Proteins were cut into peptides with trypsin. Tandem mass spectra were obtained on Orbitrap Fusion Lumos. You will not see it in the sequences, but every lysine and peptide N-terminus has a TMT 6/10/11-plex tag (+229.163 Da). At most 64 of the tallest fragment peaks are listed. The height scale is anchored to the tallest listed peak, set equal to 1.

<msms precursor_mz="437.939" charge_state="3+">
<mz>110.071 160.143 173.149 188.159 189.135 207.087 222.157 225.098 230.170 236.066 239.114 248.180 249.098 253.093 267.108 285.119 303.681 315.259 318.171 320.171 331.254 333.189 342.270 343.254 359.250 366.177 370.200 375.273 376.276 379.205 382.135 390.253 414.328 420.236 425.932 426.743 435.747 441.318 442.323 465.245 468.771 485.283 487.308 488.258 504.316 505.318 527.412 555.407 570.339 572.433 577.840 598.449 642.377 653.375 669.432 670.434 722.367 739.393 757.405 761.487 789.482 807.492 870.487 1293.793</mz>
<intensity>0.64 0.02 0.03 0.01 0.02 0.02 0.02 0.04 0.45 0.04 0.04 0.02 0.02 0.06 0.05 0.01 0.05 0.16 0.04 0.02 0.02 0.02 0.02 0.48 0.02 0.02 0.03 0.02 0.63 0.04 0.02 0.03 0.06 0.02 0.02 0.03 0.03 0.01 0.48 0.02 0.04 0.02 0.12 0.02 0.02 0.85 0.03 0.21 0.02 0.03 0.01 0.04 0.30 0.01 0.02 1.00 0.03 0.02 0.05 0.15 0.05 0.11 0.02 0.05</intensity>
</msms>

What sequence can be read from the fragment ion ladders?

The precursor appears at m/z 437.939 with charge 3+; its neutral mass is 1310.795 Da.

y-ion ladder, read starting at the C-terminus, from H2O plus a proton (19.018):
y1 376.276: +357.258 = K(+229.16)
y2 505.318: +129.042 = E
y3 642.377: +137.059 = H
y4 757.405: +115.028 = D
y5 870.487: +113.082 = L/I
MH+ exceeds the last y ion by 441.32, corresponding to a gap that could be L/I + V, after taking off the terminal +229.16

b-ion series, N-terminus onward, starting at 1.007 (a proton):
b1 343.254: +342.247 = L/I with the terminal +229.16
b2 442.323: +99.069 = V
b3 555.407: +113.084 = L/I
b4 670.434: +115.027 = D
b5 807.492: +137.058 = H
From the final b ion to the full peptide (MH+, water subtracted): 486.30 = a gap that could be E + K(+229.16)

Match = IVLDHEK, mass (calc.) = 1310.796 Da. The masses do not tell L from I, so that choice is not read from the ladders.

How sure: 99%
Labelled peaks:
mz,ion
110.071,Imm-H
225.098,int DH-CO
230.170,whole tag
239.114,int HE-CO
249.098,int HE-H2O
253.093,int DH
267.108,int HE
315.259,a1
343.254,b1
359.250,y1-NH3
366.177,int LDH
370.200,y4-H2O 2+
376.276,y1
379.205,y4 2+
382.135,int DHE
414.328,a2
426.743,y5-H2O 2+
435.747,y5 2+
442.323,b2
465.245,int VLDH
468.771,b6 2+
485.283,y6 2+
487.308,y2-H2O
505.318,y2
527.412,a3
555.407,b3
642.377,y3
670.434,b4
739.393,y4-H2O
757.405,y4
789.482,b5-H2O
807.492,b5
870.487,y5